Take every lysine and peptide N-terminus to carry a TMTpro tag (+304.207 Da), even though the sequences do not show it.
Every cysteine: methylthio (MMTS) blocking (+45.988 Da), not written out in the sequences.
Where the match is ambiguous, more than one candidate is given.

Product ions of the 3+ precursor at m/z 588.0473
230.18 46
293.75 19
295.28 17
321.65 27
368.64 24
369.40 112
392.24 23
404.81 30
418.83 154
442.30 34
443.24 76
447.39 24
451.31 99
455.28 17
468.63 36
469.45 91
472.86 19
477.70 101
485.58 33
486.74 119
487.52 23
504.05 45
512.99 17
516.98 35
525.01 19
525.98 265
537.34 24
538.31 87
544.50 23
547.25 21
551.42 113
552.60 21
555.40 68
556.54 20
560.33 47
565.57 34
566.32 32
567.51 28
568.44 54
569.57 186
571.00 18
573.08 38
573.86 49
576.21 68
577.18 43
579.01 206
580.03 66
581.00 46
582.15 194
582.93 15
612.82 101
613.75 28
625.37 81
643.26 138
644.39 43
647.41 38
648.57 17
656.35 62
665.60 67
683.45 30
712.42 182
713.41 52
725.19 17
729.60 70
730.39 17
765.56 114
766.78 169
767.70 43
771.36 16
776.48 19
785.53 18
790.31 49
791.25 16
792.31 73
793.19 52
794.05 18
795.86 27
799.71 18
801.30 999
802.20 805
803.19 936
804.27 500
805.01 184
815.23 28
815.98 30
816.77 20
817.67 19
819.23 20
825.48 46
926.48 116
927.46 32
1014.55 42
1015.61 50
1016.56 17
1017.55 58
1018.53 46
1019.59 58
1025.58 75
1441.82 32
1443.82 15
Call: KVTLSSSK
Certainty: very strong, 99%
Elemental formula: C60[13C]21H143N13[15N]6O22
Monoisotopic mass: 1761.1182 Da
Share of listed intensity explained: 22%
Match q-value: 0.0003
Precursor neutral mass: 1761.120 Da
Residues the ladder does not order: none
Peaks accounted for:
  369.40 b1++
  418.83 b2++
  451.31 y1
  469.45 b3++
  525.98 b4++
  538.31 y2
  569.57 b5++
  582.15 precursor-H2O+++
  612.82 b6++
  625.37 y3
  656.35 b7++
  712.42 y4
  713.41 y4 M+1
  825.48 y5
  926.48 y6
  927.46 y6 M+1
  1025.58 y7

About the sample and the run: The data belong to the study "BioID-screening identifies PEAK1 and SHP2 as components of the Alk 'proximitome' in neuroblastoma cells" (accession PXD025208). Organism: Homo sapiens. Recorded for this sample: strain: neuroblastoma cell line expressing inducible ALK-BirA*; material: cells; extract: streptavidin pull-down of biotinylated proteins. Cleavage enzyme: trypsin. Spectra were acquired by CID fragmentation; the instrument was Orbitrap Fusion Lumos. Fragments were measured at unit resolution, so match them within 0.5 m/z.